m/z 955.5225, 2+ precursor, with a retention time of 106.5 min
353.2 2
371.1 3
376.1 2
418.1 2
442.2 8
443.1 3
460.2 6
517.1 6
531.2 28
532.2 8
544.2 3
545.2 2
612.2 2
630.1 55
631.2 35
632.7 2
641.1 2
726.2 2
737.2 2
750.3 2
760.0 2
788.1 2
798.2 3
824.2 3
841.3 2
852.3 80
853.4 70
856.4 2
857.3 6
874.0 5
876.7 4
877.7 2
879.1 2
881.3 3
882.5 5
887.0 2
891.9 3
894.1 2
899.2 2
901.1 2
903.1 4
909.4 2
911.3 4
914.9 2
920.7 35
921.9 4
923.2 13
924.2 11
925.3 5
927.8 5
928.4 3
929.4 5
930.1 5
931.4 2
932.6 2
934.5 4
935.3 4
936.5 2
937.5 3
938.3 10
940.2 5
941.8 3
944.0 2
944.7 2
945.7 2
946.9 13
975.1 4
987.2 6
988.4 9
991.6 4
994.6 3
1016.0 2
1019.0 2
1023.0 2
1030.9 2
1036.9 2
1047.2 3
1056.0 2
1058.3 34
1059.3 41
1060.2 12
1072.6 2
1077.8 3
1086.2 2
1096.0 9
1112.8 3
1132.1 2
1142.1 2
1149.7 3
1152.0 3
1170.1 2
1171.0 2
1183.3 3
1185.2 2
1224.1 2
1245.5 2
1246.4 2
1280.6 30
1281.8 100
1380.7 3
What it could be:
* [Acetyl]-ASSTAAVPFLAPPLEQLR (99%)
Mods: acetylation on the N-terminus | Formula: C87H140N22O26 | Monoisotopic mass: 1909.0309 Da | Matched intensity: 32% | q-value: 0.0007 | Protein: Cyclin-D1-binding protein 1 (Ccndbp1, Q3TVC7) | Order taken from the database: A1-A5, P8-L10, P12-R18
Fragment assignments: 460.2 b5+, 531.2 b6+, 532.2 b6+ M+1, 612.2 b7-H2O+, 630.1 b7+, 852.3 y7+, 923.2 y8+, 987.2 b10+, 1058.3 b11+, 1280.6 y11+

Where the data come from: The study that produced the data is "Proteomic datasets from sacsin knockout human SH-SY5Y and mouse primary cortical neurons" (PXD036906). Species sampled: Mus musculus. Enzyme: trypsin. For these spectra the fragmentation method was CID. Fragment masses are of low resolution, good to about 0.5 m/z.